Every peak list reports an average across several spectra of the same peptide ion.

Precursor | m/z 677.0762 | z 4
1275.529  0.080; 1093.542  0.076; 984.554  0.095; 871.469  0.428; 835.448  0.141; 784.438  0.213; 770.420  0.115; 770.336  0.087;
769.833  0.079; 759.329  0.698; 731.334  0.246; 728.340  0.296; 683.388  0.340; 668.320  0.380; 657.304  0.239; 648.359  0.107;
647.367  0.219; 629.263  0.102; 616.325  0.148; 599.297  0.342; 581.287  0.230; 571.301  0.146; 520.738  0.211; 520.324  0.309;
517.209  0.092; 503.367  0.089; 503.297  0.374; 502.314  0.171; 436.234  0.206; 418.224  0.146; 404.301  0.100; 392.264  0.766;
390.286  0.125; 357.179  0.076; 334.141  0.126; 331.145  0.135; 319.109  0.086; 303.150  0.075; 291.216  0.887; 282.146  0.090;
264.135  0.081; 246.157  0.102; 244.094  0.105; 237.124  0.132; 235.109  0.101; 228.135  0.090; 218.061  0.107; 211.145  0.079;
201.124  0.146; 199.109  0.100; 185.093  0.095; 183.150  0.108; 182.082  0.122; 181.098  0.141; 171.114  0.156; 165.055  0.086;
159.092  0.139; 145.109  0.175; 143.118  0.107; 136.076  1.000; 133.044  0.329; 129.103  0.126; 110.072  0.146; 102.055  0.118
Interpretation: [iTRAQ4plex]-FGSYC[Carbamidomethyl]PTTC[Carbamidomethyl]GIADFLSTYQTK[iTRAQ4plex]
How sure: very strong
Modifications: an iTRAQ 4-plex tag on the N-terminus, carbamidomethylation on C5, carbamidomethylation on C9 and an iTRAQ 4-plex tag on K21 | Elemental formula: C115[13C]6H181N27[15N]2O37S2 | Matched intensity: 66% | Order not shown by the fragments: F1-S3, P6-G10, I11-F14
Ions assigned: 133.044: immonium C(cam); 136.076: immonium Y; 143.118: int. GI-CO; 145.109: intact tag; 171.114: int. GI; 181.098: int. PT-H2O; 199.109: int. PT; 201.124: int. LS; 218.061: int. C[Carbamidomethyl]G; 291.216: y1; 319.109: int. TC[Carbamidomethyl]G; 331.145: int. C[Carbamidomethyl]GI; 334.141: int. ADF; 357.179: int. GIAD; 392.264: y2; 418.224: b3-H2O; 436.234: b3; 502.314: y3-H2O; 503.297: y3-NH3; 517.209: int. PTTC[Carbamidomethyl]G; 520.324: y3; 571.301: a4; 581.287: b4-H2O; 599.297: b4; 683.388: y4; 731.334: a5; 759.329: b5; 784.438: y5; 871.469: y6; 984.554: y7; 1275.529: b10

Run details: Biological source: Plasmodium falciparum. Peptides were fragmented with HCD.